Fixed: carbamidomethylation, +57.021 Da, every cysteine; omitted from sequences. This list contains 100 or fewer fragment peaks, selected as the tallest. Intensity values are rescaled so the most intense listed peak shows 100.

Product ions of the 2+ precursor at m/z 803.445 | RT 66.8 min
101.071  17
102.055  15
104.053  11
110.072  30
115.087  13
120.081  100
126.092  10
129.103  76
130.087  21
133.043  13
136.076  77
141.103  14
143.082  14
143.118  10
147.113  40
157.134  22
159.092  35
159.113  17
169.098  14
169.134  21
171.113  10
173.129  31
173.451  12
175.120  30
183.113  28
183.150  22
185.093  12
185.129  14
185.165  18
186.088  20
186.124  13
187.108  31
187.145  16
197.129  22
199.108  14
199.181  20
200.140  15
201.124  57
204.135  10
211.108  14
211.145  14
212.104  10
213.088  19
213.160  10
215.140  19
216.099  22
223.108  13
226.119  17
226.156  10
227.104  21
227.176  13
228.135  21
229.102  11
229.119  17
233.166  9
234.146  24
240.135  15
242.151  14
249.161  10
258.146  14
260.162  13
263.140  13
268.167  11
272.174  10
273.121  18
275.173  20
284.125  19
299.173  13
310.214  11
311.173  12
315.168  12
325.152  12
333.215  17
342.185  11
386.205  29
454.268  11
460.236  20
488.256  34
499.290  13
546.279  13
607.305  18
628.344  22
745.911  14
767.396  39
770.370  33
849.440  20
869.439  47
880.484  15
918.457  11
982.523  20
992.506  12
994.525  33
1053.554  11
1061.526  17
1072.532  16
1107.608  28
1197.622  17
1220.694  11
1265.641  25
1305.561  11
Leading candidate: LSGQLLNIGDYVVSK
Posterior probability: 99%
PTMs: none | Matched intensity: 31% | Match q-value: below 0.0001 | Neutral mass: 1604.875 Da | Order not fixed by the main ion series: L1-S2, G9-V12
Annotated peaks:
ion	m/z
imm(Q)	101.07
y1-18	129.10
y1-17	130.09
imm(Y)	136.08
y1	147.11
a2	173.13
b2-18	183.11
b2	201.12
y2	234.15
b3-18	240.14
b3	258.15
internal-SGQ	273.12
internal-GQL	299.17
y3	333.22
b4	386.21
b5	499.29
y7	767.40
y8	880.48
y9	994.53
y10	1107.61
y11	1220.69

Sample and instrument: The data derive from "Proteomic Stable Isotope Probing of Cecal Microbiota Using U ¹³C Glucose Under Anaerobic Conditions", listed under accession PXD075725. Sample conditions: organism: mouse cecal microbiota; treatment: 100% U-13C glucose labelling; medium: deoxygenated M9 medium with 0.3 g/L sodium thioglycolate; setting: anaerobic incubation. Protease used: trypsin. Note that the data were acquired on Orbitrap Fusion Lumos with HCD fragmentation.